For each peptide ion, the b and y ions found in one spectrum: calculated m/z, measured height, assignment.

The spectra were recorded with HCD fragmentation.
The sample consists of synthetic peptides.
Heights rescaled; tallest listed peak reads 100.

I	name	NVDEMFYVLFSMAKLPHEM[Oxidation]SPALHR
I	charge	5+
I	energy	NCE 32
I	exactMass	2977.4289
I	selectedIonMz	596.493
mass/charge & INTENSITY % & assignment \\
175.119 & 29 & y1 \\
214.119 & 47 & b2 \\
312.178 & 7 & y2 \\
329.146 & 12 & b3 \\
425.262 & 7 & y3 \\
458.188 & 27 & b4 \\
477.922 & 5 & y12^3+ \\
496.299 & 5 & y4 \\
501.601 & 10 & y13^3+ \\
545.282 & 15 & y14^3+ \\
547.264 & 14 & y9^2+ \\
574.292 & 69 & y15^3+ \\
589.229 & 14 & b5 \\
593.352 & 23 & y5 \\
595.790 & 49 & y10^2+ \\
623.315 & 100 & y16^3+ \\
652.332 & 28 & y11^2+ \\
661.010 & 92 & y17^3+ \\
680.384 & 19 & y6 \\
694.033 & 59 & y18^3+ \\
716.380 & 31 & y12^2+ \\
736.297 & 20 & b6 \\
748.387 & 38 & y19^3+ \\
751.898 & 56 & y13^2+ \\
797.410 & 34 & y20^3+ \\
817.419 & 27 & y14^2+ \\
827.419 & 10 & y7 \\
841.090 & 12 & y21^3+ \\
860.935 & 74 & y15^2+ \\
899.360 & 12 & b7 \\
934.469 & 58 & y16^2+ \\
935.446 & 26 & b24^3+ \\
956.462 & 10 & y8 \\
991.011 & 23 & y17^2+ \\
1190.573 & 24 & y10 \\

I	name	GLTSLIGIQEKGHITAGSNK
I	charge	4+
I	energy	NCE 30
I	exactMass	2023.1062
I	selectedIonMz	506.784
mass/charge & INTENSITY % & assignment \\
131.081 & 4 & y2^2+ \\
147.113 & 29 & y1 \\
171.113 & 41 & b2 \\
261.156 & 5 & y2 \\
272.160 & 12 & b3 \\
405.209 & 11 & y4 \\
472.277 & 6 & b5 \\
476.246 & 16 & y5 \\
480.592 & 19 & y14^3+ \\
506.780 & 70 & y10^2+ \\
518.286 & 50 & y15^3+ \\
555.981 & 21 & y16^3+ \\
571.302 & 13 & y11^2+ \\
577.294 & 34 & y6 \\
584.992 & 25 & y17^3+ \\
618.674 & 21 & y18^3+ \\
635.331 & 20 & y12^2+ \\
690.378 & 13 & y7 \\
691.873 & 12 & y13^2+ \\
720.384 & 100 & y14^2+ \\
776.926 & 43 & y15^2+ \\
833.468 & 13 & y16^2+ \\
884.458 & 10 & y9 \\

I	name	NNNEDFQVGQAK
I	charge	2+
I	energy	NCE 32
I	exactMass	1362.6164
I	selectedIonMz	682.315
mass/charge & INTENSITY % & assignment \\
147.113 & 12 & y1 \\
218.150 & 33 & y2 \\
229.093 & 43 & b2 \\
343.136 & 11 & b3 \\
346.208 & 10 & y3 \\
389.216 & 1 & y7^2+ \\
403.230 & 100 & y4 \\
472.179 & 4 & b4 \\
502.298 & 58 & y5 \\
587.206 & 2 & b5 \\
630.357 & 21 & y6 \\
734.274 & 1 & b6 \\
777.425 & 28 & y7 \\
862.333 & 1 & b7 \\
892.452 & 25 & y8 \\
1021.495 & 14 & y9 \\
1135.538 & 11 & y10 \\